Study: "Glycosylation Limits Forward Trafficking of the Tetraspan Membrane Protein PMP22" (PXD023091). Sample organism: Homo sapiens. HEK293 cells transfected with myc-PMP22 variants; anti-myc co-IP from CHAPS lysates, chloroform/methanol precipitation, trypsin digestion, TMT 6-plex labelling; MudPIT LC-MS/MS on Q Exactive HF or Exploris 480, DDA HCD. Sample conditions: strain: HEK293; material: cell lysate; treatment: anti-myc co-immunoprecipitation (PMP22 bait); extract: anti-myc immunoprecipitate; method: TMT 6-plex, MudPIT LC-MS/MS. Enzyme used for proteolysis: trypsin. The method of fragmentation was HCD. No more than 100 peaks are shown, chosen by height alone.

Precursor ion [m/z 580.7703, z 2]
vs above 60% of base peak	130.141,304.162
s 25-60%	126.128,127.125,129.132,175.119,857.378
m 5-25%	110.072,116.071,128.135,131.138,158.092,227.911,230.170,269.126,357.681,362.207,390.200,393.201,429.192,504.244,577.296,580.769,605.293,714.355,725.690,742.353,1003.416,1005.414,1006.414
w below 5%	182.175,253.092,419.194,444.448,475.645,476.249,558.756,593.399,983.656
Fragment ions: 175.119 [y_1]; 304.162 [y_2]; 390.200 [b_1]; 504.244 [b_2]; 605.293 [b_3]; 742.353 [b_4]; 857.378 [b_5]; 429.192 [b_5(2+)]; 158.092 [y_1-NH3]; 362.207 [a_1]; 476.249 [a_2]; 577.296 [a_3]; 714.355 [a_4]; 580.769 [precursor(2+)]; 253.092 [internal HD]; 110.072 [imm H]; 230.170 [tag ion]; 126.128 [reporter ion]; 127.125 [reporter ion]; 128.135 [reporter ion]; 129.132 [reporter ion]; 130.141 [reporter ion]; 131.138 [reporter ion]
Call: [+229.1629]-C[+57.0215]NTHDER
Confidence in the match: 99%
Mods: a TMT 6/10/11-plex tag on the N-terminus and carbamidomethylation on C1
Calculated monoisotopic mass: 1159.5243 Da
Mass error: +1.5 ppm
Share of listed intensity explained: 83%
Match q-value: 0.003
Species: Homo sapiens
Order not fixed by the main ion series: none